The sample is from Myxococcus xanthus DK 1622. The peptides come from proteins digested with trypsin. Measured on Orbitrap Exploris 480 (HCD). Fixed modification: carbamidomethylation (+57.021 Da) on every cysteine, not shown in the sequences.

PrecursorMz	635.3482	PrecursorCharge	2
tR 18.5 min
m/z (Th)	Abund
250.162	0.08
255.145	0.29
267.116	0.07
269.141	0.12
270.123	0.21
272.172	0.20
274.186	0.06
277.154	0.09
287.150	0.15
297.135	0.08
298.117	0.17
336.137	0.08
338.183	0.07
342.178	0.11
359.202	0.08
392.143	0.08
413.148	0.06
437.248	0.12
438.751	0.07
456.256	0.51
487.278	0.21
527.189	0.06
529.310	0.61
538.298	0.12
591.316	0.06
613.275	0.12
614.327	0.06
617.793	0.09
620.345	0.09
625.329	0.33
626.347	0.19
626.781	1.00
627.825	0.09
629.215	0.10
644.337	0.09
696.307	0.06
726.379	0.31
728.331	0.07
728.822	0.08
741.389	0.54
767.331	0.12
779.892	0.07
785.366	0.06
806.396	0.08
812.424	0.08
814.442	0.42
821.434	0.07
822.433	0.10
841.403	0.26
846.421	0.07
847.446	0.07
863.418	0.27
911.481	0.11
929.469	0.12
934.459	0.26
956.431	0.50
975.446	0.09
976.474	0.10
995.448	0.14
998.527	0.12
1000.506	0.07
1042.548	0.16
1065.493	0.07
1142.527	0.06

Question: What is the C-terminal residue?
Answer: R, arginine.

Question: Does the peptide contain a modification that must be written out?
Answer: No, nothing to report.

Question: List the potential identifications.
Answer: ARLDGLDAVSPR, probability 99%

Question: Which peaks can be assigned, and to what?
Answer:
- 255.145: y2-17
- 272.172: y2
- 342.178: y3-17
- 359.202: y3
- 456.256: b4
- 529.310: y5
- 591.316: y11-17^2+
- 626.347: precursor-18^2+
- 644.337: y6
- 741.389: b7
- 812.424: b8
- 814.442: y8
- 929.469: y9
- 998.527: b10
- 1042.548: y10

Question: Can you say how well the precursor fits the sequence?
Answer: Calculated m/z 635.3491 implies an error of -1.5 ppm.

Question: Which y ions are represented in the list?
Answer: y2, y3, y5, y6, y8, y9 and y10.

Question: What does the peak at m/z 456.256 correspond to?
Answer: Peak m/z 456.256 -> b4: the first 4 residues (ARLD), charge 1+.